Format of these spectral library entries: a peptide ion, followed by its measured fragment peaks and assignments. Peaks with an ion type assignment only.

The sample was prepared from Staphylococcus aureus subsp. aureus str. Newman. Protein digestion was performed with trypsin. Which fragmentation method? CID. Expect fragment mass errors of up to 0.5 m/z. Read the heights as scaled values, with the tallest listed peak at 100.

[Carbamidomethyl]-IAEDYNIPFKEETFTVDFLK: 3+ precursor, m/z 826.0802
486.3 3 b4+
621.4 2 y5+
679.1 3 y11++
722.5 3 y6+
754.2 3 b12++
763.4 7 b6+
801.2 38 y13++
857.6 3 y14++
869.6 4 y7+
870.8 2 y7+ isotope
876.4 12 b7+
905.7 2 y15-H2O++
914.8 8 y15++
970.5 4 y8+
971.7 2 y8+ isotope
978.3 2 b16++
996.3 11 y16++
1053.8 24 y17++
1099.7 2 y9+
1118.4 100 y18++
1154.0 43 y19++
1600.8 2 y13+
1602.0 2 y13+ isotope
ID confidence: very likely, 85%